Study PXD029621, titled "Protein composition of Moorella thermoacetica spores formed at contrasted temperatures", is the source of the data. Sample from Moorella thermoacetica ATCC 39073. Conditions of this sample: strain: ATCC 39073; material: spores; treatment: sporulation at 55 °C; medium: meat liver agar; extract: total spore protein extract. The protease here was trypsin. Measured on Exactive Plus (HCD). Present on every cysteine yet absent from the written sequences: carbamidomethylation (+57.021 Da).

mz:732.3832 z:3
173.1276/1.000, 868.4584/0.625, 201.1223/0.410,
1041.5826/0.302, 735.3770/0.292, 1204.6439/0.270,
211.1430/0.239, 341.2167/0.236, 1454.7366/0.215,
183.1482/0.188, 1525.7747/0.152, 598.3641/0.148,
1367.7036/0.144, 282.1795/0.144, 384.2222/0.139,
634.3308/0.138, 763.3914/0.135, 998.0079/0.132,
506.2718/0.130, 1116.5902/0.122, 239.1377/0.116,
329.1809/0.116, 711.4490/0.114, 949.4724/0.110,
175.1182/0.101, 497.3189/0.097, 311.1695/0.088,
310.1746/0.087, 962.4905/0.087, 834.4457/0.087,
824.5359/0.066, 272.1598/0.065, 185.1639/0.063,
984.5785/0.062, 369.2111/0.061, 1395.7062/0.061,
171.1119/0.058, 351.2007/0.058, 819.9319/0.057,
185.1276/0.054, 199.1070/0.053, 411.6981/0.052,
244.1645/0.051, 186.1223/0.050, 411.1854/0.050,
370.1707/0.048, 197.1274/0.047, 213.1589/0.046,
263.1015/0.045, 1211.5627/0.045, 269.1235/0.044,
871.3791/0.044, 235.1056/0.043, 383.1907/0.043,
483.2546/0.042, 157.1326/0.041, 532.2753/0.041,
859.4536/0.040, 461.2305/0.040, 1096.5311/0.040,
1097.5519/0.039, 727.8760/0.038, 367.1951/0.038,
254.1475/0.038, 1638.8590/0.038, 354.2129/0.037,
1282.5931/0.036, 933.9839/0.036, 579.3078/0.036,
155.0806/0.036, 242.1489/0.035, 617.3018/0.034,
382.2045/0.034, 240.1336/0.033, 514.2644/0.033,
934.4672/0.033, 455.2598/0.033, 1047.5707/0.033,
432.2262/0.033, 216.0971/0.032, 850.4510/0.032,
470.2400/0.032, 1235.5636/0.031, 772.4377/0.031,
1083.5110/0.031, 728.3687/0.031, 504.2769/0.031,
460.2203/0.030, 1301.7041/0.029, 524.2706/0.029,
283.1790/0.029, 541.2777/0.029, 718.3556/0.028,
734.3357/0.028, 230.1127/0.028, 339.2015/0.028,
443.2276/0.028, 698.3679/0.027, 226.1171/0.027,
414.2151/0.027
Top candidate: SLAGMPLASYYGCLLTRPPK, 99%
Chemical formula: C99H159N25O27S2 | Calculated mass: 2194.1279 Da | Backbone bonds with an ion: 17 of 19 | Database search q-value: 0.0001
Peak assignments:
int LA-CO	157.1326
y3++	171.1119
a2+	173.1276
int PL-CO	183.1482
int LA	185.1276
b2+	201.1223
int PL	211.1430
int LAG	242.1489
y2+	244.1645
b3-H2O+	254.1475
b3+	272.1598
int PLA	282.1795
b4-H2O+	311.1695
b4+	329.1809
y3+	341.2167
int PLAS	369.2111
a5+	432.2262
b5+	460.2203
y4+	497.3189
int PLASY	532.2753
y5+	598.3641
y6+	711.4490
y12++	727.8760
y13++	763.3914
y14++	819.9319
y7+	824.5359
y15-H2O++	859.4536
y15++	868.4584
y16++	933.9839
y17++	962.4905
y18++	998.0079
y9+	1041.5826
y10+	1204.6439
b12+	1211.5627
y11+	1367.7036
y12+	1454.7366
y13+	1525.7747
y14+	1638.8590